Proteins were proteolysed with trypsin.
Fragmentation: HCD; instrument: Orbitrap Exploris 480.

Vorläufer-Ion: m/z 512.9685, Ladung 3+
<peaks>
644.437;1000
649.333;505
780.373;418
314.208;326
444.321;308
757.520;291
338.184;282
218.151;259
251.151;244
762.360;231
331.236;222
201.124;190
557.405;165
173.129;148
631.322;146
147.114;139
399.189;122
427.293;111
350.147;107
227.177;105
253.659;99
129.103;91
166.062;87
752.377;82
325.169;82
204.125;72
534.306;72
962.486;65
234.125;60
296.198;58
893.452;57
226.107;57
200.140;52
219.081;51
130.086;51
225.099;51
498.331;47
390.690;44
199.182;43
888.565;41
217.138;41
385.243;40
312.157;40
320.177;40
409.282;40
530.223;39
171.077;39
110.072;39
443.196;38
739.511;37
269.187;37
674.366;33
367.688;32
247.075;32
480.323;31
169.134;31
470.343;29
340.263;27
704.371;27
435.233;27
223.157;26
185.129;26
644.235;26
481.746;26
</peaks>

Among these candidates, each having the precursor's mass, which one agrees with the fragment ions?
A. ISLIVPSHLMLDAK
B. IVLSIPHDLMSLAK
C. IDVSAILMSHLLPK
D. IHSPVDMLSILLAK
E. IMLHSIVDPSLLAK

D - IHSPVDMLSILLAK.

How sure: very high, 99%
Peak annotations: {"y1+ +K": 147.11, "y2+ +A": 218.15, "y3+ +L": 331.24, "y4+ +L": 444.32, "y5+ +I": 557.41, "y6+ +S": 644.44, "y7+ +L": 757.52, "y8+ +M": 888.57, "b2+ +IH": 251.15, "b3+ +S": 338.18, "b4+ +P": 435.23, "b5+ +V": 534.31, "b6+ +D": 649.33, "b6++": 325.17, "b7+ +M": 780.37, "b7++": 390.69, "b8+ +L": 893.45, "y1-H2O+": 129.10, "y1-NH3+": 130.09, "y2-H2O+": 200.14, "y2-NH3+": 201.12, "y3-NH3+": 314.21, "y4-NH3+": 427.29, "y7-H2O+": 739.51, "b3-H2O+": 320.18, "b6-H2O+": 631.32, "b7-H2O+": 762.36, "b9-H2O+": 962.49, "b9-H2O++": 481.75, "a2+": 223.16, "a7+": 752.38, "int LA": 185.13, "int IL-CO": 199.18, "int DM-CO": 219.08, "int HS": 225.10, "int IL": 227.18, "int DM": 247.08, "int PVD": 312.16, "int ILL": 340.26, "int SPVD": 399.19, "int PVDM": 443.20, "imm H": 110.07}